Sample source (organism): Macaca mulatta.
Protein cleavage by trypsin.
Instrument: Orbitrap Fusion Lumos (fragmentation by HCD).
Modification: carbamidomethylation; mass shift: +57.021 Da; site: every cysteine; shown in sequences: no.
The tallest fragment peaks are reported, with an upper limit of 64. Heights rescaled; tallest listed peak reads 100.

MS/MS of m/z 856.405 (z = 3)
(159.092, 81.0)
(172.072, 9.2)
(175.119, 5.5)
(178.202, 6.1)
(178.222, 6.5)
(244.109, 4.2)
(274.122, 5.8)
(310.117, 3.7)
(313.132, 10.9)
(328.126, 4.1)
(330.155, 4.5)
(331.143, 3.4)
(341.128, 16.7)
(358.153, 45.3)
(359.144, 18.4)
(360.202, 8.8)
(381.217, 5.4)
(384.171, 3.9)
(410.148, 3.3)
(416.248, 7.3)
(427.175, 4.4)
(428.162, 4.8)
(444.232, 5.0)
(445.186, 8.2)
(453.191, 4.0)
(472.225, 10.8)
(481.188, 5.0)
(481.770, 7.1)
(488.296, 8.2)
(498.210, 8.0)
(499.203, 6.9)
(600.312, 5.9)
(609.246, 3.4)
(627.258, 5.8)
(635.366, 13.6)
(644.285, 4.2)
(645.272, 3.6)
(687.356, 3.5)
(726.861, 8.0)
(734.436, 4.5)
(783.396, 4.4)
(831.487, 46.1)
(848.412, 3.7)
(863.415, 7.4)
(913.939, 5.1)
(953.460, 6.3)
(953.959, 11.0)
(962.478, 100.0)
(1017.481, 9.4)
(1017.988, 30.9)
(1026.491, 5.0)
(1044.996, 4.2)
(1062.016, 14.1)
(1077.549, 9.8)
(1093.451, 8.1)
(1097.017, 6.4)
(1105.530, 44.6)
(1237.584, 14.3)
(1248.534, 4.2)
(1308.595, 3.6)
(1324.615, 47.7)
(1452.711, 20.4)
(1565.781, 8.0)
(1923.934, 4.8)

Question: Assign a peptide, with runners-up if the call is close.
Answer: NGWSAQPTCIKSCDMPVFKNAR, probability 99%

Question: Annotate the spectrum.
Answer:
imm. W 159.092
b2 172.072
y1 175.119
internal GW 244.109
internal WS 274.122
internal GWS-H2O 313.132
a3 330.155
internal GWS 331.143
b3-NH3 341.128
b3 358.153
y3 360.202
y7++ 416.248
b4-H2O 427.175
b4-NH3 428.162
b4 445.186
internal PTCI 472.225
y8++ 481.770
y4 488.296
b5-H2O 498.210
b5-NH3 499.203
b6-NH3 627.258
y5 635.366
b6 644.285
internal PTCIKS 687.356
y12++ 726.861
y6 734.436
y13++ 783.396
y7 831.487
y14++ 863.415
y15++ 913.939
y16-H2O++ 953.460
y16-NH3++ 953.959
y16++ 962.478
y17-H2O++ 1017.481
y17-NH3++ 1017.988
y17++ 1026.491
y18++ 1062.016
y9 1077.549
y19-NH3++ 1097.017
y19++ 1105.530
y10 1237.584
y11 1324.615
y12 1452.711
y13 1565.781
y16 1923.934

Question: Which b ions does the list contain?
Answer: b2, b3, b4 and b6.